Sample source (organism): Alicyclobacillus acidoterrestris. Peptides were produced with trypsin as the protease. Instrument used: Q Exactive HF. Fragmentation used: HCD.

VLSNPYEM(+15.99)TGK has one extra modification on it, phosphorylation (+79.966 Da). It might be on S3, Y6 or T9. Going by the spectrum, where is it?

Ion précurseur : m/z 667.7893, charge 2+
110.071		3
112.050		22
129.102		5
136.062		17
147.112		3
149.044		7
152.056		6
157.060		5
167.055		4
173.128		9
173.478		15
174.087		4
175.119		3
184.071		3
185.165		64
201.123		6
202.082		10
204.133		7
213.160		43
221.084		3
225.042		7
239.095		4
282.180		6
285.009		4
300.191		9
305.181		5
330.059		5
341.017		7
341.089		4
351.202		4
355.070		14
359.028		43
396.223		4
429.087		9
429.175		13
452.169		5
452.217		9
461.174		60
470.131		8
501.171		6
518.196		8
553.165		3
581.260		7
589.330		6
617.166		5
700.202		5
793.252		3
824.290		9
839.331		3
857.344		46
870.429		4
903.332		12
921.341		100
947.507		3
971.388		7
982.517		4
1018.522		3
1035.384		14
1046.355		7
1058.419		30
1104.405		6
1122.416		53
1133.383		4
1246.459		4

The observation of y7 2+ at 461.174, y7 at 921.341 and y8 at 1035.384 is consistent with Y6 and inconsistent with S3. The signal assigned to y3 at 305.181, y4 at 452.217 and y5 at 581.260 is compatible with Y6 and not with T9. The position is Y6, as in VLSNPY(+79.97)EM(+15.99)TGK.

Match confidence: almost certain
Assigned peaks: y7 at 921.341; a2 at 185.165; y7 2+ at 461.174; y9 at 1122.416; y7-CH4SO at 857.344; b2 at 213.160; y9-CH4SO at 1058.419; y8 at 1035.384; y7-CH4SO 2+ at 429.175; y7-H2O at 903.332; int(SN) at 202.082; y4 at 452.217; b3 at 300.191; y6 at 824.290; int(LS-CO) at 173.128; int(PY(+79.97)E) at 470.131; y8 2+ at 518.196; y8-CH4SO at 971.388; y5 at 581.260; y2 at 204.133; y9-H2O at 1104.405; int(LS) at 201.123; b3-H2O at 282.180; int(PY(+79.97)EM(+15.99)) at 617.166; y1-H2O at 129.102; y7-H2O 2+ at 452.169; y3 at 305.181; int(PY(+79.97)) at 341.089; b4-H2O at 396.223; int(SN-CO) at 174.087; int(SN-H2O) at 184.071; y1 at 147.112